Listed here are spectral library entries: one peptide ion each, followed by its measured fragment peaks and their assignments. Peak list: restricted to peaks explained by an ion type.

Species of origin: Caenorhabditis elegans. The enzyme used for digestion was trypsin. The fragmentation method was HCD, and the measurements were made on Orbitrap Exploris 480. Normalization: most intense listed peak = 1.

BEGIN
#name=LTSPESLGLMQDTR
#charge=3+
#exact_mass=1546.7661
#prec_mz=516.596
Mass	rel. int.	Annotation
175.119	0.256	y1
197.128	0.251	b2-18
215.139	0.187	b2
276.165	1.000	y2
325.651	0.192	y5^2
391.190	0.202	y3
519.251	0.704	y4
597.296	0.220	b6-18
650.289	0.845	y5
785.420	0.190	b8
820.398	0.439	y7
END
Reliability: confident, 99%

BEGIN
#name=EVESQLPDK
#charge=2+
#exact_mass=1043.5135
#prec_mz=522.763
Mass	rel. int.	Annotation
129.102	0.182	y1-18
130.086	0.129	y1-17
147.112	0.198	y1
201.122	0.780	a2
211.106	0.164	b2-18
216.098	0.114	SQ internal
229.118	0.093	b2
262.138	0.136	y2
340.151	0.175	b3-18
359.191	1.000	y3
472.274	0.223	y4
687.361	0.407	y6
798.402	0.128	y7-18
816.408	0.426	y7
END
Reliability: confident, 99%

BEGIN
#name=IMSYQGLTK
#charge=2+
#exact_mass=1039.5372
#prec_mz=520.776
Mass	rel. int.	Annotation
129.102	0.501	y1-18
130.086	0.131	y1-17
136.075	0.123	immonium Y
147.112	0.308	y1
217.135	0.880	a2
245.130	0.179	b2
248.159	0.085	y2
418.263	0.135	y4
546.320	0.095	y5
709.384	0.103	y6
796.417	1.000	y7
909.453	0.070	y8-18
927.457	0.380	y8
END
Reliability: confident, 99%